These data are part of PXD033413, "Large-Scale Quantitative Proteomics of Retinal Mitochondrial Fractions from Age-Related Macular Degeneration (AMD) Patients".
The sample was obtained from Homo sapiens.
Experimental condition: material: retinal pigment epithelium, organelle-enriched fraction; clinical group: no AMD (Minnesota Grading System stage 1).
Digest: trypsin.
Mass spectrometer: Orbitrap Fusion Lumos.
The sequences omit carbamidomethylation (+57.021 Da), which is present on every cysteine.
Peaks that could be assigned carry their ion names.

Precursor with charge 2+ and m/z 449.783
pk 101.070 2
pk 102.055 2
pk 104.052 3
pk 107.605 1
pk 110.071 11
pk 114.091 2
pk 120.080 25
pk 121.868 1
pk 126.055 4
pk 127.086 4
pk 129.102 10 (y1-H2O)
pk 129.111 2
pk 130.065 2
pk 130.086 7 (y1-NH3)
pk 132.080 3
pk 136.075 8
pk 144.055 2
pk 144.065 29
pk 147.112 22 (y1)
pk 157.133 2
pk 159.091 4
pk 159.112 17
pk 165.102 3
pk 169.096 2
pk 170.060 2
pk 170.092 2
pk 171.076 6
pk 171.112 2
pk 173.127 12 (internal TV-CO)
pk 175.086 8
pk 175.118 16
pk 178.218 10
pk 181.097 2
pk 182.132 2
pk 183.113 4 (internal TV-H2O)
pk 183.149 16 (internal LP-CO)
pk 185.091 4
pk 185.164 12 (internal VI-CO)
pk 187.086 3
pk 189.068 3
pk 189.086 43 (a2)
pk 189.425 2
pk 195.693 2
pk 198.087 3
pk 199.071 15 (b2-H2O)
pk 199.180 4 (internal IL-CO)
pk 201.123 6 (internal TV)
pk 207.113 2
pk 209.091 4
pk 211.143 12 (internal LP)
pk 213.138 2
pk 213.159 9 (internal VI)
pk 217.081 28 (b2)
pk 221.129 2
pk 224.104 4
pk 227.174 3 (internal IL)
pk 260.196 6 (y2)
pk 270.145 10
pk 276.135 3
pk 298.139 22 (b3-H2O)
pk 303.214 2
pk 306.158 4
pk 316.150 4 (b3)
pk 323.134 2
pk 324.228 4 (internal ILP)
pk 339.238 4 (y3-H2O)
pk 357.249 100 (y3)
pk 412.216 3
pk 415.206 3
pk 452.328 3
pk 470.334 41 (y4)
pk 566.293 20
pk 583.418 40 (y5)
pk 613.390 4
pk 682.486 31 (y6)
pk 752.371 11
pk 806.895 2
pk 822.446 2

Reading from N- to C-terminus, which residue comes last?
K (lysine).

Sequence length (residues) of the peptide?
The peptide is 8 residues long.

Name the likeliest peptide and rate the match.
1. DTVILPIK (99%)

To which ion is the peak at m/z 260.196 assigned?
The peak at m/z 260.196 is y2: the last 2 residues (IK), charge 1+.

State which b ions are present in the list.
b2 and b3.

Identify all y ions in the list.
y1, y2, y3, y4, y5 and y6.

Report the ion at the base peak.
m/z 357.249 is identified as y3, representing the last 3 residues (PIK), charge 1+.